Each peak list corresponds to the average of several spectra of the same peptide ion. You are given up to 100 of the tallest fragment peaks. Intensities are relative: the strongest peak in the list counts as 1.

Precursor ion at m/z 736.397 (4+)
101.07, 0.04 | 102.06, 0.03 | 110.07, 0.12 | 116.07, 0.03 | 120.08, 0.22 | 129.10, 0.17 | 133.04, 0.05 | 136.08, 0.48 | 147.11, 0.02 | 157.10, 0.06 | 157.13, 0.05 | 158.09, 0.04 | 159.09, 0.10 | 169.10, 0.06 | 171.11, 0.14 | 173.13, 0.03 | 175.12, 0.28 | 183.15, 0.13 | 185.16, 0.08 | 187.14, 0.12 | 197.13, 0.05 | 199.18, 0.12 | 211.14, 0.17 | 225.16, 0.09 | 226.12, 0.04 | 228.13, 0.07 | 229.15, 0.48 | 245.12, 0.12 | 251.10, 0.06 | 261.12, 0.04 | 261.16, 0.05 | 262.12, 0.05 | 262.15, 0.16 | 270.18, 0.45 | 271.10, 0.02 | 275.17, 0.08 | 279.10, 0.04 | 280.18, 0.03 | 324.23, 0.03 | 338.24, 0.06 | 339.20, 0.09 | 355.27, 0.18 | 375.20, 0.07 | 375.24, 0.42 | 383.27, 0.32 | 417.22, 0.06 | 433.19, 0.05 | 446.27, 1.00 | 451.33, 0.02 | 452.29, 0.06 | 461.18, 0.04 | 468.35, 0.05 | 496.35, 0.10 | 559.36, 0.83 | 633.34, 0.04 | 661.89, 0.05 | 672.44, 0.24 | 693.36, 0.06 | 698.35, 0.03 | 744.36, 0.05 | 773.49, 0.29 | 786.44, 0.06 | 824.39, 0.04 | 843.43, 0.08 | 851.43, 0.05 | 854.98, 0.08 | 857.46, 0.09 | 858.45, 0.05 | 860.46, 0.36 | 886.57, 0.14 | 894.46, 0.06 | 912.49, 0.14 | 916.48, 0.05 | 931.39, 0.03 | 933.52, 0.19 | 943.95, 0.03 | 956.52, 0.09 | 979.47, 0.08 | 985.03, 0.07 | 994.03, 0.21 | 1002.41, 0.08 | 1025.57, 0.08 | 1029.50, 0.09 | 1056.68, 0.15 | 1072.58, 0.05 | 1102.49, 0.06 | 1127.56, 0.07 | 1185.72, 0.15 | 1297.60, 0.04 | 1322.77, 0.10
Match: IGVILSGC[Carbamidomethyl]GVYDGSEIHEAVLTLLAISR
How sure: 99%
Mods: carbamidomethylation on C8 | Elemental formula: C130H216N34O41S | Calculated mass: 2941.5583 Da | Intensity explained: 63% | Bonds covered: 20 of 27 | Protein's organism: Escherichia coli | Order not fixed by the main ion series: I1-G2, S6-G9, G13-I16
Annotation: 102.06 E immonium, 110.07 H immonium, 129.10 internal GV-CO, 133.04 C(cam) immonium, 136.08 Y immonium, 157.10 internal GV, 158.09 y_1-NH3, 171.11 b_2, 175.12 y_1, 245.12 y_2-NH3, 251.10 internal YD-CO, 262.15 y_2, 270.18 b_3, 279.10 internal YD, 280.18 y_5++, 355.27 a_4, 375.24 y_3, 383.27 b_4, 446.27 y_4, 468.35 a_5, 496.35 b_5, 559.36 y_5, 661.89 y_12++, 672.44 y_6, 773.49 y_7, 854.98 y_16++, 857.46 b_9, 886.57 y_8, 912.49 y_17++, 943.95 b_18++, 956.52 b_10, 979.47 b_19++, 985.03 y_18-H2O++, 994.03 y_18++, 1056.68 y_10, 1185.72 y_11, 1322.77 y_12

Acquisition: The sample was sourced from Escherichia coli. These are HCD spectra.